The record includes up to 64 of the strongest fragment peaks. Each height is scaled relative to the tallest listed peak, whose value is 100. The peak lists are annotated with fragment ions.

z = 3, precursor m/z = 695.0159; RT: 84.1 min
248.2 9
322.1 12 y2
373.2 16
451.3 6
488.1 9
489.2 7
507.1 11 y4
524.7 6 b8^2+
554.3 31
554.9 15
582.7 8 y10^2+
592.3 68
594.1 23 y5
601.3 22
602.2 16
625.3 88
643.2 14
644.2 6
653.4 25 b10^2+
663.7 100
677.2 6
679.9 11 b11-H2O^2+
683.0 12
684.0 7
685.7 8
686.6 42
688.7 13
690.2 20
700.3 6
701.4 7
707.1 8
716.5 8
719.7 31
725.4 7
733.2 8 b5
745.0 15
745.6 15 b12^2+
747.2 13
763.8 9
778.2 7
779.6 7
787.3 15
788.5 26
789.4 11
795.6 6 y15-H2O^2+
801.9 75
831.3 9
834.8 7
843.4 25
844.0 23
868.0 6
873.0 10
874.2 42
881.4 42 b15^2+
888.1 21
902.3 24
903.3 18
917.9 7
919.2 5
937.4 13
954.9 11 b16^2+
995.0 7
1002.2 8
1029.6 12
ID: (tmt)-MDVSASVEQEALSNAFR
Estimated probability: 90%
Close rivals: none
PTMs: a TMT 6/10/11-plex tag on the N-terminus
Calculated monoisotopic mass: 2082.0255 Da
Matched intensity: 15%
Bonds covered: 8 of 16
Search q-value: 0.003
Protein: Tau-tubulin kinase 1 (Ttbk1, Q6PCN3)
Position in protein: 513-529
Organism: Mus musculus
Precursor neutral mass: 2082.026 Da

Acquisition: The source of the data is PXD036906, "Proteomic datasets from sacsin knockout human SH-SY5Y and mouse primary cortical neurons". Material from Mus musculus was analysed. The digesting enzyme was trypsin. Fragment ions were generated by CID. Fragment m/z values are accurate only to about 0.5.